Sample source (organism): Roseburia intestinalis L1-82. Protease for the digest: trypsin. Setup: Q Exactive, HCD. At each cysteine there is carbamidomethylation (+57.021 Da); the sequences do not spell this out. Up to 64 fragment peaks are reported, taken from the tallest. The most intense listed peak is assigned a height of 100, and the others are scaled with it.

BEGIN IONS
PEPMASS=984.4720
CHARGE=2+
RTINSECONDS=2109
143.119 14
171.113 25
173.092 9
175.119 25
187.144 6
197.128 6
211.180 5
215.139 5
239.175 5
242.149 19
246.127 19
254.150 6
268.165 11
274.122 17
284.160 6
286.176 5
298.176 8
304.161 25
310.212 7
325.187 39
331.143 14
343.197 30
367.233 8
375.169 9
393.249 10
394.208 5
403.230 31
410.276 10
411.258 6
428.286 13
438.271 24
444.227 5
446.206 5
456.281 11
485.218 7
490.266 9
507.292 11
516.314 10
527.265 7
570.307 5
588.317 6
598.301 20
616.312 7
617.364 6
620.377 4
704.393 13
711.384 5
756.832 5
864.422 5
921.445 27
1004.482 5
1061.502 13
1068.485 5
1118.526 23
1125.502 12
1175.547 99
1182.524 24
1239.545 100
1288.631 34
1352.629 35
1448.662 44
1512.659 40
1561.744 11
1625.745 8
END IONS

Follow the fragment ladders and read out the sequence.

With m/z 984.4720 and charge 2+, the precursor has a neutral mass of 1966.929 Da.

Reading from the C-terminal end, the y series starts at water plus a proton (19.018):
y1 175.119: +156.101 = R
y2 304.161: +129.042 = E
y3 403.230: +99.069 = V
y4 516.314: +113.084 = L/I
y5 617.364: +101.050 = T
y6 704.393: +87.029 = S
y7 864.422: +160.029 = C(+57.02)
y8 921.445: +57.023 = G
y9 1068.485: +147.040 = M(+15.99)
y10 1125.502: +57.017 = G
y11 1182.524: +57.022 = G
y12 1239.545: +57.021 = G
y13 1352.629: +113.084 = L/I
y14 1512.659: +160.030 = C(+57.02)
y15 1625.745: +113.086 = L/I
From the last y ion to the whole peptide (MH+): 342.19 = a gap consistent with R + W

b ladder (N-terminus first), start = proton (1.007):
b2 171.113: +170.106 = a gap consistent with A + V, or G + L/I
b3 242.149: +71.036 = A
b4 343.197: +101.048 = T
b5 456.281: +113.084 = L/I
b6 616.312: +160.031 = C(+57.02)

What the steps support is <170.106>ATLCLGGGM(+15.99)GCSTLVER; they leave the rest open. Any L could be I.

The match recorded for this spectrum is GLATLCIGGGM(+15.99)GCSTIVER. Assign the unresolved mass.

170.106 = GL (calculated 170.106)
Whole peptide: calculated 1966.927 Da, measured 1966.929.

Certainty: 99%
Fragment ions: 143.119 a2; 171.113 b2; 173.092 internal AT; 175.119 y1; 187.144 internal TL-CO; 197.128 internal TL-H2O; 215.139 internal TL; 242.149 b3; 246.127 internal LC-CO; 268.165 internal LAT-H2O; 274.122 internal LC; 286.176 internal LAT; 304.161 y2; 325.187 b4-H2O; 331.143 internal CIG; 343.197 b4; 375.169 internal TLC; 403.230 y3; 428.286 a5; 438.271 b5-H2O; 444.227 internal LCIG; 446.206 internal ATLC; 456.281 b5; 516.314 y4; 588.317 a6; 598.301 b6-H2O; 616.312 b6; 617.364 y5; 704.393 y6; 711.384 b7-H2O; 756.832 y14++; 864.422 y7; 921.445 y8; 1004.482 y9-CH4SO; 1061.502 y10-CH4SO; 1068.485 y9; 1118.526 y11-CH4SO; 1125.502 y10; 1175.547 y12-CH4SO; 1182.524 y11; 1239.545 y12; 1288.631 y13-CH4SO; 1352.629 y13; 1448.662 y14-CH4SO; 1512.659 y14; 1561.744 y15-CH4SO; 1625.745 y15